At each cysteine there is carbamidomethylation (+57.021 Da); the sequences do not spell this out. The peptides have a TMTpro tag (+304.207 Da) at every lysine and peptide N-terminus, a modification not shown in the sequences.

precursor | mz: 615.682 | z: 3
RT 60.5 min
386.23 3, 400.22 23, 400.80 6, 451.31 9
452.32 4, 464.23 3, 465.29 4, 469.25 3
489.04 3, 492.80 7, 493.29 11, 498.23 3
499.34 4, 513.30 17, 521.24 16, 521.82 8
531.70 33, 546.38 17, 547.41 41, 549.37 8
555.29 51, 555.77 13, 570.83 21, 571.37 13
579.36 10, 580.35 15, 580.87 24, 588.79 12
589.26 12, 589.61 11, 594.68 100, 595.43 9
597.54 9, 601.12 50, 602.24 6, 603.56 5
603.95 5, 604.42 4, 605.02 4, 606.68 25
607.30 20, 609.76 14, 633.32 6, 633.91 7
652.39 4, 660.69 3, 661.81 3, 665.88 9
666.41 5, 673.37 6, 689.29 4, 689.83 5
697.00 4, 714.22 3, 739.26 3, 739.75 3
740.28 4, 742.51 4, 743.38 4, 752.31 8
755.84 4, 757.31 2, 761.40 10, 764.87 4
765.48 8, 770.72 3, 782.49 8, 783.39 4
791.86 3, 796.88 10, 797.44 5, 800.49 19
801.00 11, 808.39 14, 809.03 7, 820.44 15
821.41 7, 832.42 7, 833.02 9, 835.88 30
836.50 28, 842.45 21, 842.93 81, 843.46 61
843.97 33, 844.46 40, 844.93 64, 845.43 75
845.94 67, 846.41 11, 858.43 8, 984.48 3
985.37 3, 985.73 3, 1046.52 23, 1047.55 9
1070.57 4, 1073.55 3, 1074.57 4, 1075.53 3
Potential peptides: {"GALPRPEFGTPTAAR": "high"}
PTMs: only the fixed ones
Chemical formula: C76[13C]7H134N22[15N]2O23
Calculated monoisotopic mass: 1844.0229 Da
Share of listed intensity explained: 14%
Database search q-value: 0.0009
Organism: Streptomyces formicae
Neutral mass: 1844.024 Da
Order not shown by the fragments: A2-L3, P4-R5, P6-E7, G9-T10, P11-A13
Labelled peaks: 673.37 -> y7 | 820.44 -> y8 | 1046.52 -> y10 | 742.51 -> y14++ | 546.38 -> b3 | 513.30 -> b7++ | 665.88 -> b10++ | 800.49 -> b13++ | 835.88 -> b14++ | 782.49 -> b5-NH3 | 400.22 -> b5++ or y4-H2O | 609.76 -> parent-H2O+++ | 783.39 -> b5-NH3 iso1 | 821.41 -> y8 iso1 | 1047.55 -> y10 iso1

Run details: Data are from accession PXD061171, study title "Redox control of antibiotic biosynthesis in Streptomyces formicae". The biological material was derived from Streptomyces formicae. Sample details: material: whole-cell biomass; medium: SFM agar; time: 5 days growth. Proteins were digested with trypsin. Run on Orbitrap Eclipse, fragmented with CID. Fragments were measured at unit resolution, so match them within 0.5 m/z.